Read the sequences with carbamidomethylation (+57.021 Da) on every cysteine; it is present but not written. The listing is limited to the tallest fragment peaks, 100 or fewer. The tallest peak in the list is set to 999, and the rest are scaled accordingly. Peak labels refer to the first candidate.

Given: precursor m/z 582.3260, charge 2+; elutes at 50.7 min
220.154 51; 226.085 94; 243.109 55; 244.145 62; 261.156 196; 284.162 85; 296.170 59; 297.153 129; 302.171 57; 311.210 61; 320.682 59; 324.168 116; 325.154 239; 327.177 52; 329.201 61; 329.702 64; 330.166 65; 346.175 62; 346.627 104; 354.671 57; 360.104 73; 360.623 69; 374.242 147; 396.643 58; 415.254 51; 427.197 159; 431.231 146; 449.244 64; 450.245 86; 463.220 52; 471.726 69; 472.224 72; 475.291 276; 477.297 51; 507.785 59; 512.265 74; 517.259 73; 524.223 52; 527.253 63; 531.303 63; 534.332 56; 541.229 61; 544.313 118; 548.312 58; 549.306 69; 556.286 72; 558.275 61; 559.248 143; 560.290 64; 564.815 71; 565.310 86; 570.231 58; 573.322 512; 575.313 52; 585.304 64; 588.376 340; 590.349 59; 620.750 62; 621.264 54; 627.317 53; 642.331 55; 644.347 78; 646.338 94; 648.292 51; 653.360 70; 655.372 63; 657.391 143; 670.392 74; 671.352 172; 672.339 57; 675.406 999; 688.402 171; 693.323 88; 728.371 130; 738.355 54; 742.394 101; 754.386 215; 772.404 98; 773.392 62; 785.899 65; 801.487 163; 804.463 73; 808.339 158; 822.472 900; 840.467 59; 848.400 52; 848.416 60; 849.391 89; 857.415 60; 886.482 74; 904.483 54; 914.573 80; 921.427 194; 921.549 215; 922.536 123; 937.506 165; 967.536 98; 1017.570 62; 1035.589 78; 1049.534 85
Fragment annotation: 226.085 (b2-NH3) | 243.109 (b2) | 261.156 (y2) | 284.162 (SLT-H2O internal) | 302.171 (SLT internal) | 324.168 (b3-H2O) | 325.154 (b3-NH3) | 329.201 (y6-H2O++) | 374.242 (y3) | 415.254 (SLTI internal) | 449.244 (FSLT internal) | 472.224 (b4-NH3) | 475.291 (y4) | 558.275 (b5-H2O) | 559.248 (b5-NH3) | 573.322 (prec-H2O++) | 588.376 (y5) | 657.391 (y6-H2O) | 671.352 (b6-H2O) | 672.339 (b6-NH3) | 675.406 (y6) | 772.404 (b7-H2O) | 773.392 (b7-NH3) | 804.463 (y7-H2O) | 822.472 (y7) | 886.482 (b8-NH3) | 921.549 (y8) | 1017.570 (y9-H2O) | 1035.589 (y9)
Likeliest peptide: QNVFSLTINK (prob. 0.99)
Modifications: none | Molecular formula: C52H86N14O16 | Monoisotopic mass: 1162.6346 Da | Explained intensity: 49% | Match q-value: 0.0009 | Order not fixed by the main ion series: N9-K10

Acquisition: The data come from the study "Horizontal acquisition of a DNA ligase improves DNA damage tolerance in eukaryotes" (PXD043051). organism=Adineta vaga. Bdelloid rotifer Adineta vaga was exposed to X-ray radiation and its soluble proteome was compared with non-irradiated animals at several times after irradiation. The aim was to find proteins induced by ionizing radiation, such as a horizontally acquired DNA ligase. Experimental condition: material: whole animal soluble protein extract. Cleaved with trypsin. The measurements were made on timsTOF Pro.